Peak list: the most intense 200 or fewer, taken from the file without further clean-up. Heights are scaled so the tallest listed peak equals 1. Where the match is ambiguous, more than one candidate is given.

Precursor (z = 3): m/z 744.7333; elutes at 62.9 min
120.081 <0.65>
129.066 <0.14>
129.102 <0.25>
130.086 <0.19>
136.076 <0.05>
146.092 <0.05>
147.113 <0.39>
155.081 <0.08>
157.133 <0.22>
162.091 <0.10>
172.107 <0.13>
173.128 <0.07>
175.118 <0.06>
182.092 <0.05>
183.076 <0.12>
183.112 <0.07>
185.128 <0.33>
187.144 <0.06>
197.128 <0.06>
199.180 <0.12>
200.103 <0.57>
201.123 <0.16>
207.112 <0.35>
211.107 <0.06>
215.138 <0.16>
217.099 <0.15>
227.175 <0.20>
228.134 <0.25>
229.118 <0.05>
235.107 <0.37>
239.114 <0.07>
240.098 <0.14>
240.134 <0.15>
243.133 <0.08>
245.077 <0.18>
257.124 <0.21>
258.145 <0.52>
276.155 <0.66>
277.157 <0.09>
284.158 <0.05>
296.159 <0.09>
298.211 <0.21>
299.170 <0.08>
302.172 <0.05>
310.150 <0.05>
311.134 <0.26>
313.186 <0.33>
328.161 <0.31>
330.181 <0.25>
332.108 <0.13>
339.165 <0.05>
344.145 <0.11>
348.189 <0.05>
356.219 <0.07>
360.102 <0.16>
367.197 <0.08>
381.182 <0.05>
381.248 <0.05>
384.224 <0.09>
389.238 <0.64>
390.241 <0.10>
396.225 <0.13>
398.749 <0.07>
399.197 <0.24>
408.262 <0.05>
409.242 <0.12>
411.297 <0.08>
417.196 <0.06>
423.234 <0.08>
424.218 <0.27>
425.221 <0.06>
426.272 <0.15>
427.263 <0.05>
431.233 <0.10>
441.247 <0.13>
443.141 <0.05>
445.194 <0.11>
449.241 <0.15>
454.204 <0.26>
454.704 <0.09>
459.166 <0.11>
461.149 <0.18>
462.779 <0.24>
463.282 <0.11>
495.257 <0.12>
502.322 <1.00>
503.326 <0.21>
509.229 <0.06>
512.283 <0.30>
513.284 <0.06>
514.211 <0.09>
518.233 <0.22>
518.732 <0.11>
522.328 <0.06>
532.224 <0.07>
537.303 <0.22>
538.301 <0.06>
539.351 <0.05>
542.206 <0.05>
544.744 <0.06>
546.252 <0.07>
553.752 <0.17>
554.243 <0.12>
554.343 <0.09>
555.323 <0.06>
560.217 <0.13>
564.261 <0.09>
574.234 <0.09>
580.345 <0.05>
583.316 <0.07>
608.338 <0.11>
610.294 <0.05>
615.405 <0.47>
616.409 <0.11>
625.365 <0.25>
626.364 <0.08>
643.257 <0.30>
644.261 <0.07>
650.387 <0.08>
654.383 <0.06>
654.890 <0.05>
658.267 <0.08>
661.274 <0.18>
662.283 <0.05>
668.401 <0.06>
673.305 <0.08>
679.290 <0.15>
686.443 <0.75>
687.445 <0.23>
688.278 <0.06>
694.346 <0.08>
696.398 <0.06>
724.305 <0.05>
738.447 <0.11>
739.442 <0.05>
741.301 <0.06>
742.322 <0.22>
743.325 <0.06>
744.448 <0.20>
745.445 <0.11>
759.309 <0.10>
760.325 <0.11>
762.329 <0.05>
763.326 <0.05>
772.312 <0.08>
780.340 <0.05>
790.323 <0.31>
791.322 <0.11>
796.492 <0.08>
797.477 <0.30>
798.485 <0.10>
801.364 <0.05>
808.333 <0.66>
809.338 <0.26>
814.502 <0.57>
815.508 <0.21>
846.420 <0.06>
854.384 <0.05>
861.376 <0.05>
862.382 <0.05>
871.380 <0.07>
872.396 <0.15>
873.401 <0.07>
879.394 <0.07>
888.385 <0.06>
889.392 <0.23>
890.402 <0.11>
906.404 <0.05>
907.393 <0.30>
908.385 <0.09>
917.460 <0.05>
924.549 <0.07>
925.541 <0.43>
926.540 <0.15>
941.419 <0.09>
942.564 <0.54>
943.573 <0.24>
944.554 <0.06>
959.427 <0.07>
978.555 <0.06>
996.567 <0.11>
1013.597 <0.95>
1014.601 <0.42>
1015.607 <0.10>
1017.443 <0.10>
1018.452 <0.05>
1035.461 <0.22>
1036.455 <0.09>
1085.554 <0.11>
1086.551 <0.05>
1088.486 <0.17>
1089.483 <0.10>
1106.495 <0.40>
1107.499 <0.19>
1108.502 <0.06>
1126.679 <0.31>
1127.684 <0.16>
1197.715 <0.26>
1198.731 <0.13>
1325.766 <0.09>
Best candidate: FSLTDDEVQALAQQAILIEK, 99%
Chemical formula: C99H162N24O34
Monoisotopic mass: 2231.1685 Da
Error: +4.3 ppm
Intensity explained: 70%
Bonds covered: 18 of 19
Ion assignments:
* 120.081 = Imm-F
* 129.102 = y1-18
* 130.086 = y1-17
* 147.113 = y1
* 157.133 = internal AL-28
* 172.107 = internal QA-28
* 173.128 = internal SL-28
* 183.112 = internal SL-18
* 185.128 = internal AL
* 187.144 = internal LT-28
* 197.128 = internal LT-18
* 199.180 = internal IL-28
* 200.103 = internal QA
* 201.123 = internal SL
* 207.112 = a2
* 211.107 = internal EV-18
* 215.138 = internal LT
* 217.099 = b2-18
* 227.175 = internal IL
* 228.134 = internal VQ
* 229.118 = internal EV
* 235.107 = b2
* 243.133 = internal IE
* 245.077 = internal DE
* 257.124 = internal QQ
* 258.145 = y2-18
* 276.155 = y2
* 277.157 = y2 13C
* 284.158 = internal SLT-18
* 298.211 = internal AIL
* 299.170 = internal VQA
* 302.172 = internal SLT
* 313.186 = internal QAL
* 328.161 = internal AQQ
* 330.181 = b3-18
* 332.108 = internal TDD
* 344.145 = internal DEV
* 348.189 = b3
* 356.219 = internal LIE
* 360.102 = internal DDE
* 384.224 = internal QALA
* 389.238 = y3
* 390.241 = y3 13C
* 398.749 = y7-18^2
* 399.197 = internal AQQA
* 411.297 = internal AILI
* 417.196 = internal SLTD
* 426.272 = internal QAIL
* 441.247 = internal LAQQ
* 445.194 = internal LTDD
* 449.241 = b4
* 461.149 = internal TDDE
* 462.779 = y8-18^2
* 463.282 = y8-18^2 13C
* 502.322 = y4
* 503.326 = y4 13C
* 546.252 = b5-18
* 564.261 = b5
* 615.405 = y5
* 616.409 = y5 13C
* 654.383 = y12-18^2
* 654.890 = y12-18^2 13C
* 679.290 = b6
* 686.443 = y6
* 687.445 = y6 13C
* 780.340 = a7
* 790.323 = b7-18
* 791.322 = b7-18 13C
* 796.492 = y7-18
* 797.477 = y7-17
* 798.485 = y7-17 13C
* 808.333 = b7
* 809.338 = b7 13C
* 814.502 = y7
* 815.508 = y7 13C
* 889.392 = b8-18
* 890.402 = b8-18 13C
* 907.393 = b8
* 924.549 = y8-18
* 925.541 = y8-17
* 926.540 = y8-17 13C
* 942.564 = y8
* 943.573 = y8 13C
* 996.567 = y9-17
* 1013.597 = y9
* 1014.601 = y9 13C
* 1015.607 = y9 13C2
* 1017.443 = b9-18
* 1018.452 = b9-18 13C
* 1035.461 = b9
* 1088.486 = b10-18
* 1089.483 = b10-18 13C
* 1106.495 = b10
* 1107.499 = b10 13C
* 1108.502 = b10 13C2
* 1126.679 = y10
* 1127.684 = y10 13C
* 1197.715 = y11
* 1325.766 = y12

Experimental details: The protease used was trypsin. The instrument was Q Exactive, and the fragmentation method was HCD.